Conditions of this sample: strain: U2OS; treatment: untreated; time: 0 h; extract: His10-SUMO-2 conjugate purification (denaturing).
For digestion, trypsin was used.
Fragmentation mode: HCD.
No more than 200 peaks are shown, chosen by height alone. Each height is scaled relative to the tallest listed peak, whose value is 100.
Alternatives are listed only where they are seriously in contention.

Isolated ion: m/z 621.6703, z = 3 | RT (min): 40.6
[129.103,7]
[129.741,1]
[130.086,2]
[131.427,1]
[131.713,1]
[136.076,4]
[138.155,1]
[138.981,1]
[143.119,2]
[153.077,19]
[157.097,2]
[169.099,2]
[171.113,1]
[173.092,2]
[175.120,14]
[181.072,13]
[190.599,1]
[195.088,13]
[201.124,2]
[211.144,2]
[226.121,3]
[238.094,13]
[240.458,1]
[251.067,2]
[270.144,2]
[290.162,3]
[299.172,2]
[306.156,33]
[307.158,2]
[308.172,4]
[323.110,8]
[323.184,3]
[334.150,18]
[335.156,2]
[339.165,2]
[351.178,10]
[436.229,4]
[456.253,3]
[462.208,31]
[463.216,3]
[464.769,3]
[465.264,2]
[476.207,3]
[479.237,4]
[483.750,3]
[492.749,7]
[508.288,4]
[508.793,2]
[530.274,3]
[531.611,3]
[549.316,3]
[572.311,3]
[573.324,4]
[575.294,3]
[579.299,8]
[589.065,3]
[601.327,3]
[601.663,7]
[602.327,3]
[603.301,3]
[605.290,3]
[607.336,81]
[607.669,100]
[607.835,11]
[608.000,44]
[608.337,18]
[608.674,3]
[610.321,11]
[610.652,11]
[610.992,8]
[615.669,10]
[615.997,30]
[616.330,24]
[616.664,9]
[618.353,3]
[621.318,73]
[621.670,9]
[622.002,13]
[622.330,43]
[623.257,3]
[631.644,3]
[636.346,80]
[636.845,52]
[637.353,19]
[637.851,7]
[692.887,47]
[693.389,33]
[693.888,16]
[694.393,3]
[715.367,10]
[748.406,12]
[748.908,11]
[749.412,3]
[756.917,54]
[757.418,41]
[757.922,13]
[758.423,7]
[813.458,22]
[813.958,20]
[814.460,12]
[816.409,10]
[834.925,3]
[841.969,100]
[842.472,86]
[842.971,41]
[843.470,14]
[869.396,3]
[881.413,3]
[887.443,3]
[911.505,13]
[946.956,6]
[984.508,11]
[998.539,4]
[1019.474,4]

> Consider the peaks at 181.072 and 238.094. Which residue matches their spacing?
The distance between the peaks is 57.022, which fits the residue mass of glycine (G), 57.021.

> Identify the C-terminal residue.
Residue: arginine (R).

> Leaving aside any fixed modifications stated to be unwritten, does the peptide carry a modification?
Yes. Modification list: carbamylation on the N-terminus.

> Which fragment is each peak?
y1 +R (175.12), y6 (618.35), y9++ +PGR (464.77), y10++ +S (508.29), y11++ +Q (572.31), y13++ +GA (636.35), y14++ +L (692.89), y15++ +Q (756.92), y16++ +L (813.46), y17++ +G (841.97), b1 +(carb)-H (181.07), b2 +G (238.09), b3 +L (351.18), b4 +Q (479.24), y6-NH3 (601.33), y9-NH3 (911.51), y9-NH3++ (456.25), y10-NH3 (998.54), y15-NH3++ (748.41), b4-NH3 (462.21), b5-NH3 (575.29), a1 (153.08), a3 (323.18), prec-H2O+++ (615.67), prec-NH3+++ (616.00), prec+++ (621.67), int. GL-CO (143.12), int. GL (171.11), int. GLQ (299.17), b4-NH3 M+1 (463.22), y10++ M+1 (508.79), prec-NH3+++ M+1 (616.33), prec-NH3+++ M+2 (616.66), prec+++ M+1 (622.00), y13++ M+1 (636.85), y13++ M+2 (637.35), y13++ M+3 (637.85), y14++ M+1 (693.39), y14++ M+2 (693.89), y14++ M+3 (694.39), y15-NH3++ M+1 (748.91), y15-NH3++ M+2 (749.41), y15++ M+1 (757.42), y15++ M+2 (757.92), y15++ M+3 (758.42), y16++ M+1 (813.96), y16++ M+2 (814.46), y17++ M+1 (842.47), y17++ M+2 (842.97), y17++ M+3 (843.47)

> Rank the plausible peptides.
(carb)-HGLQLGAQSPGRGTTLAR, confident, 99%